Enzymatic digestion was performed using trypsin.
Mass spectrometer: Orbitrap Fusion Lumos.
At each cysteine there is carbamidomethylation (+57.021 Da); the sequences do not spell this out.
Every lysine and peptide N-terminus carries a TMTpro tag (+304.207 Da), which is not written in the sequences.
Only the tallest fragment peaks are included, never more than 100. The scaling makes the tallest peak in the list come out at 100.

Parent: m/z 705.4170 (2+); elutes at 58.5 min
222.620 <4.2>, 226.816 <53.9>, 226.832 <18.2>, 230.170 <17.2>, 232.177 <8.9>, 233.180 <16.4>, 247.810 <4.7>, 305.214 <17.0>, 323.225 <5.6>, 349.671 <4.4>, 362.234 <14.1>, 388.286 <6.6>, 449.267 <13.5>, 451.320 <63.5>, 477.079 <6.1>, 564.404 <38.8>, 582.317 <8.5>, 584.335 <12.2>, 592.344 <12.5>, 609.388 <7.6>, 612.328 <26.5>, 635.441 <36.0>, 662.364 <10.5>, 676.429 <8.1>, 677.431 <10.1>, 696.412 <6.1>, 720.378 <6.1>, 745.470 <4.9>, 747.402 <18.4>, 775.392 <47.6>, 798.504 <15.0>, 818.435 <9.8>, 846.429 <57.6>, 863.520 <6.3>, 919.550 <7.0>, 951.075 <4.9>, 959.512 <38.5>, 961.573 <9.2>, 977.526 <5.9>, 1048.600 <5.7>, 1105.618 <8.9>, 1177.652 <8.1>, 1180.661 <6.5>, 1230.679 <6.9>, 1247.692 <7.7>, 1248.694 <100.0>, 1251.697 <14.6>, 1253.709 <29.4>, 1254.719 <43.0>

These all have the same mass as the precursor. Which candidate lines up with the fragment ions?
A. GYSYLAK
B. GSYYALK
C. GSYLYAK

B, sequence GSYYALK.

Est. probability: 99%
Ion assignments: {"451.320": "y1", "846.429": "b5", "775.392": "b4", "564.404": "y2", "959.512": "b6", "635.441": "y3", "612.328": "b3", "747.402": "a4", "305.214": "tag ion", "798.504": "y4", "362.234": "b1", "449.267": "b2", "584.335": "a3", "818.435": "a5", "961.573": "y5", "696.412": "precursor-18^2+", "1048.600": "y6"}